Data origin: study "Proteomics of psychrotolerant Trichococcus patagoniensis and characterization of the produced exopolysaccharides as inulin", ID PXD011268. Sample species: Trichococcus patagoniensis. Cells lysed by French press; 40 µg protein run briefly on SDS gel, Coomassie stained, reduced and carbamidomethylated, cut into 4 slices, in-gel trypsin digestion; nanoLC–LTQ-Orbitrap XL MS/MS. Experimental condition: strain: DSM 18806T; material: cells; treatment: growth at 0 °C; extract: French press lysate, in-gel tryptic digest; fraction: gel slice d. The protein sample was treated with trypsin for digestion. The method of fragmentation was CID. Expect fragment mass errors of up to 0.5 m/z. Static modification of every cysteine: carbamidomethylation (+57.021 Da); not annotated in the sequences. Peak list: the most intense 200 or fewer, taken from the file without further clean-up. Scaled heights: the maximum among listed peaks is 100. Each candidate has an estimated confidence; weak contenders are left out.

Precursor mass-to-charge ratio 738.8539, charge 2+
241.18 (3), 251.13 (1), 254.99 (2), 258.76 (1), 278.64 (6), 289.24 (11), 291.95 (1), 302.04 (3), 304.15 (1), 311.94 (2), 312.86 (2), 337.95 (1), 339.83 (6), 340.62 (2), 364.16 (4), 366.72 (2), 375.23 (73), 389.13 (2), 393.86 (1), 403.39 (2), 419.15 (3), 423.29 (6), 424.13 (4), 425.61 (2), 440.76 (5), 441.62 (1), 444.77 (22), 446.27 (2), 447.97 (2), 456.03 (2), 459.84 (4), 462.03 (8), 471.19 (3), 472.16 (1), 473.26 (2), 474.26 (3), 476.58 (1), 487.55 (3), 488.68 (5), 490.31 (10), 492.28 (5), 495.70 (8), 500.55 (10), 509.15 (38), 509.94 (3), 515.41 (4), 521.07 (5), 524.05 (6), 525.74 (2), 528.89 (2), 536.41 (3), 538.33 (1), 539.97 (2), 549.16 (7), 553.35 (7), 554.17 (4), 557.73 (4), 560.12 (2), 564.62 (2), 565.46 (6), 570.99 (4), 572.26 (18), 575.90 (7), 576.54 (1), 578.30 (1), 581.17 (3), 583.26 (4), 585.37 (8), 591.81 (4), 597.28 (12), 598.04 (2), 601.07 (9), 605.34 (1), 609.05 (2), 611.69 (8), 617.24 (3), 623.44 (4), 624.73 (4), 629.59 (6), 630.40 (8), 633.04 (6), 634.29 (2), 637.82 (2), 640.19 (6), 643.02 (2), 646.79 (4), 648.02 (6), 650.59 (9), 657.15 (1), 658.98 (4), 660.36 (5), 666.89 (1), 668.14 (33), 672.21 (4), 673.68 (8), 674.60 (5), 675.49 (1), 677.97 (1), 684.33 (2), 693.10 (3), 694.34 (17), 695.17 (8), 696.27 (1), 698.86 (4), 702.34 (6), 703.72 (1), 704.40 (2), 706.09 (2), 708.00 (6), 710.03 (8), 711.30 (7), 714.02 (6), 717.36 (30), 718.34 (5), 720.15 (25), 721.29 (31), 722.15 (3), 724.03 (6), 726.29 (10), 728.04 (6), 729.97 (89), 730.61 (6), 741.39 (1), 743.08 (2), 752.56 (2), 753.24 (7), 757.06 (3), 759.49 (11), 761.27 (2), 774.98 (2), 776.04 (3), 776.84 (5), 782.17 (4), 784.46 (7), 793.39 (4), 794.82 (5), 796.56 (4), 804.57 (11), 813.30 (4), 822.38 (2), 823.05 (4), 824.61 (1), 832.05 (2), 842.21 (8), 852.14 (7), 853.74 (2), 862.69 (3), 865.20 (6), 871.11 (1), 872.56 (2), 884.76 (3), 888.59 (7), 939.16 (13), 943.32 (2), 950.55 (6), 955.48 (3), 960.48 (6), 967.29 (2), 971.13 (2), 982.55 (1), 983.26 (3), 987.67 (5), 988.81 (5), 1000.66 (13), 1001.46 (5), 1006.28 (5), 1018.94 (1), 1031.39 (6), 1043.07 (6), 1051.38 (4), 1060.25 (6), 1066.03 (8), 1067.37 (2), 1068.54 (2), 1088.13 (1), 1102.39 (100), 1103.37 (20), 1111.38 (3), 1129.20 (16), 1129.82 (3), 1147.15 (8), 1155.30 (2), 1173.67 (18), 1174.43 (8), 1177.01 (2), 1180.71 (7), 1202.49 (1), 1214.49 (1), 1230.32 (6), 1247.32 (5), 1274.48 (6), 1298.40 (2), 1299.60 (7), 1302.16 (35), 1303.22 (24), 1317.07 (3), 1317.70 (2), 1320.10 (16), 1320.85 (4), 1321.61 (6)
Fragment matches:
mz,ion
375.23,y3 +AER
490.31,y4 +D
759.49,y6 +LR
444.77,y7²⁺ +E
509.15,y8²⁺ +E
668.14,y11²⁺ +STE
1102.39,b10
1173.67,b11 +A
694.34,y12-H2O²⁺
729.97,p-H2O²⁺
1103.37,b10 M+1
Best candidate: AASTEEELRDAER 99%
Precursor mass error: +5.4 ppm
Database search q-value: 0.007
Source protein: Ribosomal RNA small subunit methyltransferase G (rsmG, A0A2T5IID8)
Location: 175-187
Species: Trichococcus patagoniensis
Measured neutral mass: 1475.693 Da
Residues whose order the peaks leave open: S3-E5, L8-R9, E12-R13